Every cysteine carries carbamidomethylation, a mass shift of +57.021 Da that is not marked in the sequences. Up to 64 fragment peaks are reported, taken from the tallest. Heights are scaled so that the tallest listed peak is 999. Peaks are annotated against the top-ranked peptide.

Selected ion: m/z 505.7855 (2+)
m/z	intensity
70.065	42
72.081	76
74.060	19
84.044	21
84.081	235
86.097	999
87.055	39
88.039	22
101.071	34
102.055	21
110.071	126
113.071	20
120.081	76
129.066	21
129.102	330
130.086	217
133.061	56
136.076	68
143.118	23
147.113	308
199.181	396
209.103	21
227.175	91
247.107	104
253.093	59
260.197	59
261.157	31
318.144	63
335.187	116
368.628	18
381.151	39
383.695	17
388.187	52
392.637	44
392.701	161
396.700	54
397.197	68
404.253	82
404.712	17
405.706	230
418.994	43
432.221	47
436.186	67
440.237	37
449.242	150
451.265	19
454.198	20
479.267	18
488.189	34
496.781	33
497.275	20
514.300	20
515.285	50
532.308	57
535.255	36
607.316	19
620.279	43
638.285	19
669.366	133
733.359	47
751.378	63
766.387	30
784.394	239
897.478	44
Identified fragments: 86.097 (imm(L/I)); 199.181 (a2); 129.102 (y1-H2O); 147.113 (y1); 784.394 (y7); 84.081 (imm(K-NH3)); 130.086 (y1-NH3); 392.701 (y7^2); 449.242 (y8^2); 669.366 (y6); 110.071 (imm(H)); 335.187 (y6^2); 227.175 (b2); 404.253 (y4); 751.378 (b7); 253.093 (int(DH)); 260.197 (y2); 532.308 (y5); 515.285 (y5-NH3); 733.359 (b7-H2O); 897.478 (y8); 381.151 (int(DHQ)); 440.237 (y8-H2O^2); 101.071 (imm(Q)); 496.781 (prec-H2O^2); 766.387 (y7-H2O); 88.039 (imm(D)); 84.044 (imm(Q-NH3)); 514.300 (y5-H2O); 497.275 (prec-NH3^2); 607.316 (b5); 383.695 (y7-H2O^2)
Proposed peptide: LLDHQGSLK
ID confidence: 99%
Mods: none
Molecular formula: C44H75N13O14
Intensity explained: 74%
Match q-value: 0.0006

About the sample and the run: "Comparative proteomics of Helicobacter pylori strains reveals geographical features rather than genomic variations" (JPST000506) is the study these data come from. Proteins were proteolysed with trypsin.